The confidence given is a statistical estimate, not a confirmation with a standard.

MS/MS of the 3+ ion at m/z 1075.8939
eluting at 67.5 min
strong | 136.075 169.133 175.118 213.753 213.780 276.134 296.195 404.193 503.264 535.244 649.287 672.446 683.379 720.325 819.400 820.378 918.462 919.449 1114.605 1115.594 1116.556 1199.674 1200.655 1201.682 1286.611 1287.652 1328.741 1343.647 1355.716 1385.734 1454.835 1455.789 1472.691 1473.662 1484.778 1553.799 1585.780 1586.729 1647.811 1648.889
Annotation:
175.118,y1
535.244,y5
649.287,y6
720.325,y7
819.400,y8
918.462,y9
1286.611,y13
1343.647,y14
1472.691,y15
1585.780,y16
683.379,b7
1355.716,b14
296.195,internal PVV
Putative peptide: ARAVGIDLGTTNSVVSVLEGGDPVVVANSEGSR, 0.90
Modifications: none
Mass error: -1.2 ppm
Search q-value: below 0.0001
From protein: Chaperone protein DnaK (dnaK, P9WMJ9)
Location: 2-34
Species: Mycobacterium tuberculosis
Precursor neutral mass: 3224.660 Da
Order not fixed by the main ion series: A1-D7, L8-V14, V15-V17, G21-V24, S29-S32

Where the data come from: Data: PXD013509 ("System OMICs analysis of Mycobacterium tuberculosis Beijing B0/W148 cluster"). The sample analysed here came from Mycobacterium tuberculosis. Sample details: material: cells; medium: Middlebrook 7H9 with OADC; extract: whole-cell lysate, in-gel trypsin digest. Cleaved with trypsin. Run on Q Exactive.